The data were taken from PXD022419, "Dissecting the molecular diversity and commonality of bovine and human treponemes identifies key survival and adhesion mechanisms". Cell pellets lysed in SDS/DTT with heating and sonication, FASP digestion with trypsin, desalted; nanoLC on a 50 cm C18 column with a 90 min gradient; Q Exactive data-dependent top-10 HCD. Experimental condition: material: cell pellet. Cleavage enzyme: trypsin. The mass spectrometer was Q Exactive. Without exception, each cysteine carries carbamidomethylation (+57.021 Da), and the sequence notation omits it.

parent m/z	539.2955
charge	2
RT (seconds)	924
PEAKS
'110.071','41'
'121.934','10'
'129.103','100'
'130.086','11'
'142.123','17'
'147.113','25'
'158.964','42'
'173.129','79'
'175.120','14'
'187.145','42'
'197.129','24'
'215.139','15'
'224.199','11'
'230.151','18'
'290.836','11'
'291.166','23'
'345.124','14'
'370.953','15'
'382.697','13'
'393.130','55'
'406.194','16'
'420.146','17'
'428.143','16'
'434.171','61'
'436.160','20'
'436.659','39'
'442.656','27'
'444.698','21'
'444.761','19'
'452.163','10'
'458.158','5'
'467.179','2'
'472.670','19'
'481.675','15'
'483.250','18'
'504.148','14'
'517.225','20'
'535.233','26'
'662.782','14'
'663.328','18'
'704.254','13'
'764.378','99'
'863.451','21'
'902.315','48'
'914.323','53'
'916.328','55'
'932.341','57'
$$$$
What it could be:
* ITVTKEDGSK [very high]
Molecular formula: C45H80N12O18
Precursor error: +4.7 ppm
Matched intensity: 34%
Bond coverage: 7 of 9
From protein: Lipoprotein (HMPREF9195_01319, A0AA87NMA6)
Observed mass: 1076.576 Da
Order not shown by the fragments: I1-T2, G8-S9
Interpreted peaks:
147.113,y1
291.166,y3
406.194,y4
535.233,y5
663.328,y6
764.378,y7
382.697,y7++
863.451,y8
215.139,b2
129.103,y1-H2O
130.086,y1-NH3
517.225,y5-H2O
197.129,b2-H2O
187.145,a2